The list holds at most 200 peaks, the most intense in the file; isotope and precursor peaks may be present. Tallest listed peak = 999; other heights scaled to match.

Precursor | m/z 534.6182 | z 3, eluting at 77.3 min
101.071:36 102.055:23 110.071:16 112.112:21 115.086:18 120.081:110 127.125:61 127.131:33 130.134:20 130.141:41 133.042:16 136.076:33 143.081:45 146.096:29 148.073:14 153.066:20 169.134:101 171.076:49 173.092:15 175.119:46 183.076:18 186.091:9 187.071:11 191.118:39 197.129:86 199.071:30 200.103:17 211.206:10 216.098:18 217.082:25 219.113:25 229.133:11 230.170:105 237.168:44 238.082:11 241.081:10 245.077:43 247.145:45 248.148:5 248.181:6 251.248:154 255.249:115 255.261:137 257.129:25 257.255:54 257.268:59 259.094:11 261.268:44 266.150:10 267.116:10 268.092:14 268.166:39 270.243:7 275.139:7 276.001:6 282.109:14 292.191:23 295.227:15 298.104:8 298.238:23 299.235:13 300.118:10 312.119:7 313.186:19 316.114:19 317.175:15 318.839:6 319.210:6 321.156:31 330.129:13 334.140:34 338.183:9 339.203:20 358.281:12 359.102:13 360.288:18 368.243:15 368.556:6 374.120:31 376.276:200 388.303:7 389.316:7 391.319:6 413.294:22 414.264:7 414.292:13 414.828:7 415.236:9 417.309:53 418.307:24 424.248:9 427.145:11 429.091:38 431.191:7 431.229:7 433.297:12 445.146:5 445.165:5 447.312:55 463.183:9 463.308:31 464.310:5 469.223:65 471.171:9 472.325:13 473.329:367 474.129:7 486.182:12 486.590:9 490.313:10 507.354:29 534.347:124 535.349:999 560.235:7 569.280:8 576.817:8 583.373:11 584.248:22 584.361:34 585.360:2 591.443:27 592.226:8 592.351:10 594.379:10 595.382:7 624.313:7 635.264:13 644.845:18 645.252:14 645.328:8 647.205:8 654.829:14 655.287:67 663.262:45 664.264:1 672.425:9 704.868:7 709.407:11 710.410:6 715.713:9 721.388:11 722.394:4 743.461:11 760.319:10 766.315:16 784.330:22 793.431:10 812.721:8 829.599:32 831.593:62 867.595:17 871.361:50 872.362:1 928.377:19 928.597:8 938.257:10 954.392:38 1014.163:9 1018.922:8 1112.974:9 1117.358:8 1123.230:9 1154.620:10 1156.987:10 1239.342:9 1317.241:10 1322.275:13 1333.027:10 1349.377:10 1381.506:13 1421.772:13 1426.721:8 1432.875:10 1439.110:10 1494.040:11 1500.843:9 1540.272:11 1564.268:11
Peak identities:
101.07: imm(Q)
102.06: imm(E)
120.08: imm(F)
127.13: reporter
127.13: reporter
130.13: reporter
130.14: reporter
191.12: a2
219.11: b2
230.17: cleaved tag
237.17: y2 2+
268.17: int(APV)
298.10: int(ADE-H2O)
312.12: int(EEA-H2O)
316.11: int(ADE)
330.13: int(EEA)
334.14: b3
339.20: int(APVA)
374.12: int(DEE)
376.28: y1
463.18: b4
473.33: y2
583.37: y3-H2O
584.36: y3-NH3
585.36: y3-NH3 isotope
592.23: b5
635.26: a6
645.25: b6-H2O
663.26: b6
664.26: b6 isotope
672.43: y4
743.46: y5
760.32: b7
Possible identities:
  FADEEAPVAAQPK[TMT6plex] | 99%
Precursor mass error: +1.7 ppm
Intensity explained: 26%
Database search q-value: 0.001
Stretches of unproven order: F1-A2, A10-Q11

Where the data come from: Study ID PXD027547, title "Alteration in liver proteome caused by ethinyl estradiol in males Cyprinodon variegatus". Derived from Cyprinodon variegatus. Conditions of this sample: run type: fraction series; material: liver; sex: male; TMT mix: 5 ethinyl estradiol 100 ng/L pools and 5 solvent control (DMSO) pools; time: 7 days exposure. The proteins were cleaved with trypsin. MS instrument: LTQ Orbitrap Elite.